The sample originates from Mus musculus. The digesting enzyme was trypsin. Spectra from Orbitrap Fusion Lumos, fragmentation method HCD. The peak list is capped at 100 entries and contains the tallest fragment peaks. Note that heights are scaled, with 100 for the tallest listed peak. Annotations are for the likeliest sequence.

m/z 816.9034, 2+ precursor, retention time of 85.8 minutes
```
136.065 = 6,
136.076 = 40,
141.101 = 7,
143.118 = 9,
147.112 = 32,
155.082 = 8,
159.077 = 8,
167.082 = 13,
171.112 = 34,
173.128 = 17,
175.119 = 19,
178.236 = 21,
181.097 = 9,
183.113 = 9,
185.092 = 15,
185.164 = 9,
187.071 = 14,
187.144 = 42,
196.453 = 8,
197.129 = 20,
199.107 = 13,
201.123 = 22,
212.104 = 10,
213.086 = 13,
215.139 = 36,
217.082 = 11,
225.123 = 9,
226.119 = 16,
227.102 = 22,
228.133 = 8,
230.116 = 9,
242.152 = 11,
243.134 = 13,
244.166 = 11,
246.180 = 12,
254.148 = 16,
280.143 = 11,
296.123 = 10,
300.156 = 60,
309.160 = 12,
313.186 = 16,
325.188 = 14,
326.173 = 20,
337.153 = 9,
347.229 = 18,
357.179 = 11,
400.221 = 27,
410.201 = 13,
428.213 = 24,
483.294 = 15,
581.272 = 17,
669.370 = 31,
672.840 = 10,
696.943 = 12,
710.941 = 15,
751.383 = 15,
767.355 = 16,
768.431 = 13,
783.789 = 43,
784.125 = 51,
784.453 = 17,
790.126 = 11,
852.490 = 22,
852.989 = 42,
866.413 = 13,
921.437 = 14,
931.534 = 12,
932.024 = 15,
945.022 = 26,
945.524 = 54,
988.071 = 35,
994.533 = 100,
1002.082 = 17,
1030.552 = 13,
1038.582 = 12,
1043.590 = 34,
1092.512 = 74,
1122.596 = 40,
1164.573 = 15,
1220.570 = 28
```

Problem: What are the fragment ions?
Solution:
y1 +K 147.112
y2 +P 244.166
y5 +GLS[Phospho] 581.272
y6 +W 767.355
y7 +V 866.413
y9 +PE 1092.512
y11 +GA 1220.570
b2 +IG 171.112
b3 +E 300.156
y3-98 313.186
y5-98 483.294
y6-98 669.370
y7-98 768.431
y9-98 994.533
y11-98 1122.596
a2 143.118
internal-GAP 226.119
internal-LGA 242.152
internal-PEV 326.173
internal-GELG 357.179

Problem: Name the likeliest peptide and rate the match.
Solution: IGELGAPEVWGLS[Phospho]PK (confident)

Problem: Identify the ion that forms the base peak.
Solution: At m/z 994.533: y9-98, corresponding to the last 9 residues (PEVWGLSPK), charge 1+ after loss of phosphoric acid.

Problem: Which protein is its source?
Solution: NKAP-like protein (Nkapl, Q5SZT7), residues 129 to 143; it is shared, with other genes numbering 1.

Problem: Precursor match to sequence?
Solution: Calculation gives m/z 816.9053, hence an error of -2.3 ppm.